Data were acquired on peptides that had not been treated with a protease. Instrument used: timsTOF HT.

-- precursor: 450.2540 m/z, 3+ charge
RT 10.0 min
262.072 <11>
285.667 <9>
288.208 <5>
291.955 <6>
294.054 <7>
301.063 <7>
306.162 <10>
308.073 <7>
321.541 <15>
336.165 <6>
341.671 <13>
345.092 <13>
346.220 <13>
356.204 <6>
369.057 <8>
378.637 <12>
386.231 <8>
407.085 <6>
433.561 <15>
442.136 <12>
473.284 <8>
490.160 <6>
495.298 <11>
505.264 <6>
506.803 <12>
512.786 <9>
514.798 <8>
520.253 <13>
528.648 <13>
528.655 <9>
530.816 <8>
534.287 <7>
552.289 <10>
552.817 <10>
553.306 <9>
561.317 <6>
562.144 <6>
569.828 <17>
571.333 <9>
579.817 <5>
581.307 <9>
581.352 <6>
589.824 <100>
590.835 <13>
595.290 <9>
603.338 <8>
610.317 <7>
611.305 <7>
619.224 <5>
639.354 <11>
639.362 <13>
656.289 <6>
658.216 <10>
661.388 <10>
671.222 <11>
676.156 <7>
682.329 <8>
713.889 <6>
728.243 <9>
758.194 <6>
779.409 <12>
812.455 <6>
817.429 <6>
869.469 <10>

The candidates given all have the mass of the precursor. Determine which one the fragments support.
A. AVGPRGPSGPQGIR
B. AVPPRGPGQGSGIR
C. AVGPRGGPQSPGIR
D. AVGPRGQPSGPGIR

A. Counting the matched b and y ions gives 8 for A, 3 for B, 5 for C and 5 for D.

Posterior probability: 99%
Ion assignments:
288.208 → y2+
473.284 → y4+
285.667 → y5++
512.786 → y10++
561.317 → y11++
589.824 → y12++
639.354 → y13++
779.409 → b9+
553.306 → y5-NH3+
581.307 → y12-NH3++
552.289 → internal-PRGPSG